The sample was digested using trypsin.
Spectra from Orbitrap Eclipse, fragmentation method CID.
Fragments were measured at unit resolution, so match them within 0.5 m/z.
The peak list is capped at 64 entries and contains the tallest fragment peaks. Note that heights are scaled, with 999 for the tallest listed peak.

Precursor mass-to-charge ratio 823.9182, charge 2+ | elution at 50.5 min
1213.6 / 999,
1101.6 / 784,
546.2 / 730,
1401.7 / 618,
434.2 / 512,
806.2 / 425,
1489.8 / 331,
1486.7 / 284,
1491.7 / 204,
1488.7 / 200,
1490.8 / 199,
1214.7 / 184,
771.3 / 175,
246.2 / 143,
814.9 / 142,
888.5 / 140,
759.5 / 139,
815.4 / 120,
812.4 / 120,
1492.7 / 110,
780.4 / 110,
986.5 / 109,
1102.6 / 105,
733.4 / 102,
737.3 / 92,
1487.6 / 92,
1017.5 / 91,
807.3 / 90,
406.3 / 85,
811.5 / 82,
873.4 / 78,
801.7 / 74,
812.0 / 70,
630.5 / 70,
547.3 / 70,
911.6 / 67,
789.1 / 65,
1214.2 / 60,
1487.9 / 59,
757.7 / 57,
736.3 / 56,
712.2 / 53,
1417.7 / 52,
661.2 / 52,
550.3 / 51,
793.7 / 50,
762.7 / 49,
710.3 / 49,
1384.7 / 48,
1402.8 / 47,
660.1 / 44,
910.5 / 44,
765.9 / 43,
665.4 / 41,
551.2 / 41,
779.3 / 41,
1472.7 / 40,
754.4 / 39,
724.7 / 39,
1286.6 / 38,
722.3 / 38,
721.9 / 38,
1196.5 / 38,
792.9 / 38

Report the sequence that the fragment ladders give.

Precursor m/z 823.9182 at 2+ works out to 1645.822 Da neutral mass.

Start at 19.018 (water plus a proton) and follow the y series from the C-terminus:
y2 246.2: +227.2 = a gap that fits A + R, or L/I + N, or Q + V (order open)
y ion 546.2: +300.0 = a gap that fits H + Y, or N + W (order open)
y ion 661.2: +115.0 = D
y ion 888.5: +227.3 = a gap that fits A + R, or L/I + N, or Q + V (order open)
y ion 1017.5: +129.0 = E
y ion 1213.6: +196.1 = a gap that fits P + V (order open)
From the last y ion to the intact peptide (MH+): 433.2 = E with the terminal +304.21

b series, N-terminal end first, starting from the mass of a proton (1.007):
b1 434.2: +433.2 = E with the terminal +304.21
b3 630.5: +196.3 = a gap that fits P + V (order open)
b4 759.5: +129.0 = E
b5 873.4: +113.9 = N
b6 986.5: +113.1 = L/I
b7 1101.6: +115.1 = D
b9 1286.6: +185.0 = a gap that fits A + N, or G + Q (order open)
b10 1401.7: +115.1 = D
b11 1472.7: +71.0 = A
MH+ minus water minus the last b ion: 156.1 = R

Partial sequence: [TMTpro]-E[gap 196.3]ENLD[gap 185.0]DAR. Any L could be I.

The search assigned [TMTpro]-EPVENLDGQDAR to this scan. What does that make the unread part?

The gap of 196.3 is PV, calculated 196.121.
The gap of 185.0 is GQ, calculated 185.080.
Total: 1645.823 Da calculated, 1645.822 Da from the precursor.

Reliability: secure, 99%
Marked peaks:
246.2 y2
406.3 a1
434.2 b1
546.2 y5
547.3 y5 iso1
630.5 b3
661.2 y6
759.5 b4
814.9 p-H2O^2+
873.4 b5
888.5 y8
986.5 b6
1017.5 y9
1101.6 b7
1102.6 b7 iso1
1196.5 y11-NH3
1213.6 y11
1286.6 b9
1384.7 b10-NH3
1401.7 b10
1402.8 b10 iso1
1472.7 b11